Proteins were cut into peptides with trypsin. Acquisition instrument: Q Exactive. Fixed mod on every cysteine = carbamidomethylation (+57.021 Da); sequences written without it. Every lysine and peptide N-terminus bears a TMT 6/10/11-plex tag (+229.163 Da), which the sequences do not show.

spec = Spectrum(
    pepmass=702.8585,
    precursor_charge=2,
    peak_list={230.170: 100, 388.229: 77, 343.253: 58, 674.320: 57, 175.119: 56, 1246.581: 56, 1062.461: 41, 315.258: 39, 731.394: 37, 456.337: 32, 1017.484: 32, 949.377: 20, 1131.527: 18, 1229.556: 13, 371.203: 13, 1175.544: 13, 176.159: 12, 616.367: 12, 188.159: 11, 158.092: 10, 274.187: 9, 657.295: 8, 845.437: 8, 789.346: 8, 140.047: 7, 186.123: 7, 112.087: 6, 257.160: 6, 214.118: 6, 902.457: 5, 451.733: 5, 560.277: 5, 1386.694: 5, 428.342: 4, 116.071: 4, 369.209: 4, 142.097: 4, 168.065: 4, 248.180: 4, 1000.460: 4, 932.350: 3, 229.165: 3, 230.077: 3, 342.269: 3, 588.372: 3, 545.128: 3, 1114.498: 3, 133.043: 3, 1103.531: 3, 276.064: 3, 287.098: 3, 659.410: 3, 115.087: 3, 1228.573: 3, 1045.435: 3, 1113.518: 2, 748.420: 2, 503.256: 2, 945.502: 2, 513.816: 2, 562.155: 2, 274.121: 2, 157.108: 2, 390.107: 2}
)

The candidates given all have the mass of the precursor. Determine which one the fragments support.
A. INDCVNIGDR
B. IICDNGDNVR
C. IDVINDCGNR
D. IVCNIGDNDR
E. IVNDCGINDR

B

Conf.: 99%
Ion assignments:
- imm. R-NH3, 112.087
- imm. C(cam), 133.043
- y(1)-H2O, 157.108
- y(1)-NH3, 158.092
- y(1), 175.119
- internal NV-CO, 186.123
- internal NV, 214.118
- internal DN, 230.077
- cleaved tag, 230.170
- y(2)-NH3, 257.160
- internal IC, 274.121
- y(2), 274.187
- internal CD, 276.064
- internal DNG, 287.098
- a(1), 315.258
- b(1), 343.253
- y(3)-NH3, 371.203
- y(3), 388.229
- internal CDN, 390.107
- a(2), 428.342
- b(2), 456.337
- y(4), 503.256
- y(5), 560.277
- a(3), 588.372
- b(3), 616.367
- y(6)-NH3, 657.295
- y(6), 674.320
- b(4), 731.394
- y(7), 789.346
- b(5), 845.437
- b(6), 902.457
- y(8)-NH3, 932.350
- y(8), 949.377
- b(7)-NH3, 1000.460
- b(7), 1017.484
- y(9)-NH3, 1045.435
- y(9), 1062.461
- a(8), 1103.531
- b(8)-H2O, 1113.518
- b(8)-NH3, 1114.498
- b(8), 1131.527